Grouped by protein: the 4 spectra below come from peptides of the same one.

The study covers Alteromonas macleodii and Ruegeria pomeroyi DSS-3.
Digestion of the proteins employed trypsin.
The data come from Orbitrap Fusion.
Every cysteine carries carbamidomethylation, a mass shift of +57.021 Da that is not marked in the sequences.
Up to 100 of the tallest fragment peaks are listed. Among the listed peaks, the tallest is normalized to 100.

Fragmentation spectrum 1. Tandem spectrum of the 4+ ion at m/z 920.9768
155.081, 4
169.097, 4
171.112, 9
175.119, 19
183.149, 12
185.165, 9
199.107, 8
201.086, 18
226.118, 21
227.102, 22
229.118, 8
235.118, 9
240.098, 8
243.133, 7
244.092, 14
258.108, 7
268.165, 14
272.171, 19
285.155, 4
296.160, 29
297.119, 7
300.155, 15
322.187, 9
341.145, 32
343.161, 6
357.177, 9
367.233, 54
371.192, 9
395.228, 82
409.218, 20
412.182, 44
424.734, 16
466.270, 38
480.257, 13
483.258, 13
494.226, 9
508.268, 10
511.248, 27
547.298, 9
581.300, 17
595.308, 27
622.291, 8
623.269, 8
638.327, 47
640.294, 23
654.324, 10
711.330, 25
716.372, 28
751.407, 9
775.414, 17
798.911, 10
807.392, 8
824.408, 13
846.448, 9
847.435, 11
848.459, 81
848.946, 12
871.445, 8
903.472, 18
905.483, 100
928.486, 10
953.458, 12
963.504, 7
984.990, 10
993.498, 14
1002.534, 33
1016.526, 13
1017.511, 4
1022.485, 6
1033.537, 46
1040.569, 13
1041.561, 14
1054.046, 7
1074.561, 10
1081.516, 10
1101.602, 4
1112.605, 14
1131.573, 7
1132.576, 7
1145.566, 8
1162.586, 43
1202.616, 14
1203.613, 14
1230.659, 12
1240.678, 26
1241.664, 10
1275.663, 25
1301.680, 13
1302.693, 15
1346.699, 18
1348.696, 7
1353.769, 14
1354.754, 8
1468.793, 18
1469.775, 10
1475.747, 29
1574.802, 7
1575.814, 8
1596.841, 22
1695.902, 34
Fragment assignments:
y1	175.12
y2	322.19
y3	409.22
y4	480.26
y5	581.30
y6	638.33
y7	751.41
y8	848.46
y8^2	424.73
y9	905.48
y10	1033.54
y11	1162.59
y12	1275.66
y13	1346.70
y14	1475.75
y15	1574.80
y19^2	993.50
b3	296.16
b4	395.23
b5	466.27
b6	595.31
b9	928.49
b10	1041.56
b11	1112.61
b12	1240.68
b13	1353.77
b14	1468.79
b15	1596.84
b15^2	798.91
b16	1695.90
b20^2	1054.05
b23^2	1203.61
y10-17	1016.53
y10-18^2	508.27
y11-17	1145.57
y17-18^2	871.45
y19-17^2	984.99
a2	155.08
a3	268.17
a4	367.23
internal-VA	171.11
internal-PE-28	199.11
internal-AE	201.09
internal-PE	227.10
internal-EV	229.12
internal-PH	235.12
internal-EQ-18	240.10
internal-LE	243.13
internal-DQ	244.09
internal-EQ	258.11
internal-NAV	285.16
internal-VAE	300.16
internal-PEN	341.15
internal-DQV	343.16
internal-QID	357.18
internal-LEQ	371.19
internal-PENA	412.18
internal-PENAV	511.25
internal-PHLAQ	547.30
internal-PENAVE	640.29
y15 isotope	1575.81
Best candidate: [Gln->pyro-Glu]-QALVAEVPHLAQIDQVPENAVEALEQGPLGTASFR
Probability: 99%

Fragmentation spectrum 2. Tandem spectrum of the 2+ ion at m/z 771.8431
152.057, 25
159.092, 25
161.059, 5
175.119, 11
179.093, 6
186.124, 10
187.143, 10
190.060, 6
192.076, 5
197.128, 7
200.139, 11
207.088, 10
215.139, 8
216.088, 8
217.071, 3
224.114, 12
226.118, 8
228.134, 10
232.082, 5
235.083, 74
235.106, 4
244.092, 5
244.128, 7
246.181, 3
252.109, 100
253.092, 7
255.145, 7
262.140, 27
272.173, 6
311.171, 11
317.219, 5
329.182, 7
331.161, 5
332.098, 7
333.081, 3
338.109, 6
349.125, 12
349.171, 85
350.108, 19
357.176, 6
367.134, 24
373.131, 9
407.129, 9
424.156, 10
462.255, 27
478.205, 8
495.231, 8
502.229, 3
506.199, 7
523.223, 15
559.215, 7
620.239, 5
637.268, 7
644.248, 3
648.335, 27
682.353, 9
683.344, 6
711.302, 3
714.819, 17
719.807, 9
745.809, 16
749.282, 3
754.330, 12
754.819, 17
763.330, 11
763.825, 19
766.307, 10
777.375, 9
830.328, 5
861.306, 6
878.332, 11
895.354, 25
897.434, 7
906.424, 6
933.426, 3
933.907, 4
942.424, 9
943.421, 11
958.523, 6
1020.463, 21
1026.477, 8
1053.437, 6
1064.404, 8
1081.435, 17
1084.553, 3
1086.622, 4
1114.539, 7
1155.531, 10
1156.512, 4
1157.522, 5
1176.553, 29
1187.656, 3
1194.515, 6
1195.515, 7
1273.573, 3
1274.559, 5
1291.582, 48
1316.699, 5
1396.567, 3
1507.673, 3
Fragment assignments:
y2	262.14
y3	349.17
y4	462.26
y5	648.34
y6	777.38
y7	906.42
y8	1020.46
y10	1176.55
y11	1291.58
y12^2	714.82
b2	252.11
b3	367.13
b4	424.16
b5	523.22
b6	637.27
b7	766.31
b8	895.35
b9	1081.44
b10	1194.52
b12	1396.57
y2-18	244.13
y3-18	331.16
y8-17^2	502.23
y11-18	1273.57
y11-17	1274.56
b2-17	235.08
b3-18	349.13
b3-17	350.11
b4-17	407.13
b5-17	506.20
b6-17	620.24
b7-17	749.28
b8-17	878.33
b9-17	1064.40
a2	224.11
a5	495.23
a9	1053.44
prec-17^2	763.33
internal-NE	244.09
internal-HD	253.09
internal-NEEW	559.22
immonium W	159.09
b10 isotope	1195.52
Best candidate: NHDGVNEEWISDK
Probability: 99%
Probably co-isolated: NLETKQEAEALAVK (2+), giving b2 228.13, y2 246.18, y3 317.22, b3 357.18, y9 958.52, b10 1114.54, y11 1187.66, y12 1316.70

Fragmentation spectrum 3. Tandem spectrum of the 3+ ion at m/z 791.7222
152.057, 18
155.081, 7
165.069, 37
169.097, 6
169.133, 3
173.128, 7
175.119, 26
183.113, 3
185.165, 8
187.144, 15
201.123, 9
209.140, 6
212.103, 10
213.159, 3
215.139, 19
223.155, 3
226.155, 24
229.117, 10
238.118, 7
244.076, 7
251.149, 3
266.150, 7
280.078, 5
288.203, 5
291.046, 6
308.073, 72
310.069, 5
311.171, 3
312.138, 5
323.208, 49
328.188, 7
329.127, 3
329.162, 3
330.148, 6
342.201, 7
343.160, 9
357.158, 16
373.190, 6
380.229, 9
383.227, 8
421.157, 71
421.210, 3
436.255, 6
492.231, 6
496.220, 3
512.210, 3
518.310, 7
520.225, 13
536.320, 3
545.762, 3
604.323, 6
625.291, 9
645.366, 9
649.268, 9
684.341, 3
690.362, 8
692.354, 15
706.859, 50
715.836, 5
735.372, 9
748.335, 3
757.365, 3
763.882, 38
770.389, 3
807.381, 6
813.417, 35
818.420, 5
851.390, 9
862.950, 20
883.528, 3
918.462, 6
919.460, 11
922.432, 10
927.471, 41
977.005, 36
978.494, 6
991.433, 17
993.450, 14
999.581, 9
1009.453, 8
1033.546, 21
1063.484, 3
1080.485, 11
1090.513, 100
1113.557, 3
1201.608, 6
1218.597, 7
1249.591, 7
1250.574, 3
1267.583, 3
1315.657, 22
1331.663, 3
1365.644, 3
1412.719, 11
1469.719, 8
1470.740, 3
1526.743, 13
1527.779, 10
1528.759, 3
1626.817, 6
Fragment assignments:
y1	175.12
y5	604.32
y7	851.39
y9	993.45
y10	1090.51
y10^2	545.76
y11	1218.60
y12	1315.66
y13	1412.72
y13^2	706.86
y14^2	735.37
y15	1526.74
y15^2	763.88
y16^2	813.42
y17^2	862.95
y18^2	927.47
y19^2	977.01
y20^2	1033.55
y21^2	1113.56
b2	308.07
b3	421.16
b4	520.23
b5	649.27
b6	748.34
y18-18^2	918.46
b2-64	244.08
b3-64	357.16
b6-64	684.34
a2	280.08
a4	492.23
prec-64^3	770.39
internal-GP	155.08
internal-PA	169.10
internal-LV-28	185.17
internal-VE-28	201.12
internal-GGP	212.10
internal-LV	213.16
internal-PK	226.16
internal-VE	229.12
internal-VGGP	311.17
internal-PPK	323.21
internal-VEV	328.19
internal-LVE	342.20
internal-CLV	373.19
internal-GPPK	380.23
Best candidate: M[Oxidation]CLVEVVGGPPKPAASCAMQVR
Probability: 99%

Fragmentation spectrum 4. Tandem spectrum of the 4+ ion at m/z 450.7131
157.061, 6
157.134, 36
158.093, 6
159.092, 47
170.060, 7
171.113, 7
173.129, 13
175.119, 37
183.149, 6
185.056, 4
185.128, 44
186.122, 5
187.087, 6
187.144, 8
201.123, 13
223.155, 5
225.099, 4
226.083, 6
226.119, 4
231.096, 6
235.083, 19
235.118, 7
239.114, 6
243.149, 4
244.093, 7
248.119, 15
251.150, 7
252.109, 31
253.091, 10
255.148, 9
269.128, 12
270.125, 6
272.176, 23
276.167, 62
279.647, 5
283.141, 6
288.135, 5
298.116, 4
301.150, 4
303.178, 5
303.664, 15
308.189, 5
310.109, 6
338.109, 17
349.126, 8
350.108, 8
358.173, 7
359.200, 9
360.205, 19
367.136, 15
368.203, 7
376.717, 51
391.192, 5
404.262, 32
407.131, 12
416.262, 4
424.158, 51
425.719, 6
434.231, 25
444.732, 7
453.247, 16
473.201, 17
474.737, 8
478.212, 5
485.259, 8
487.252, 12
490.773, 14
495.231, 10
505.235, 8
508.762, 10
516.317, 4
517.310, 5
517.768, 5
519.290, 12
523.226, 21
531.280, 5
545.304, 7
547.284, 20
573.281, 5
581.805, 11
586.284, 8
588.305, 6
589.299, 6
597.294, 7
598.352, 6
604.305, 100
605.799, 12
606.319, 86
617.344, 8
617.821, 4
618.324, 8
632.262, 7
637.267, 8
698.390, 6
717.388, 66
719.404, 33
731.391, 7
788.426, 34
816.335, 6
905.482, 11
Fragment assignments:
y1	175.12
y2	276.17
y3	404.26
y4	519.29
y5	606.32
y5^2	303.66
y6	719.40
y6^2	360.21
y7	905.48
y7^2	453.25
y8^2	517.77
b2	252.11
b3	367.14
b4	424.16
b5	523.23
b6	637.27
y1-17	158.09
y5-18	588.31
y5-17	589.30
y7-17^2	444.73
y8-18^2	508.76
y9-18^2	573.28
b2-17	235.08
b3-18	349.13
b3-17	350.11
b4-17	407.13
a5	495.23
internal-IS-28	173.13
internal-IS	201.12
internal-HD-28	225.10
internal-NE-18	226.08
internal-NE	244.09
internal-HD	253.09
immonium W	159.09
Best candidate: NHDGVNEEWISDKTR
Probability: 99%
Probably co-isolated: IAIGGVDTR (2+), giving b2 185.13, y3 391.19, y5 547.28, y6 604.31, y7 717.39, y8 788.43

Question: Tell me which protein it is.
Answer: NADH-quinone oxidoreductase (nuoG, Q5LPS5, Ruegeria pomeroyi).

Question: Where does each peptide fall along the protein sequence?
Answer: MCLVEVVGGPPKPAASCAMQVR (50-71), NHDGVNEEWISDK (259-271), NHDGVNEEWISDKTR (259-273), QALVAEVPHLAQIDQVPENAVEALEQGPLGTASFR (603-637).

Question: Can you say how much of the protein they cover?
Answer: Coverage by residue: 72 of 674 (11%).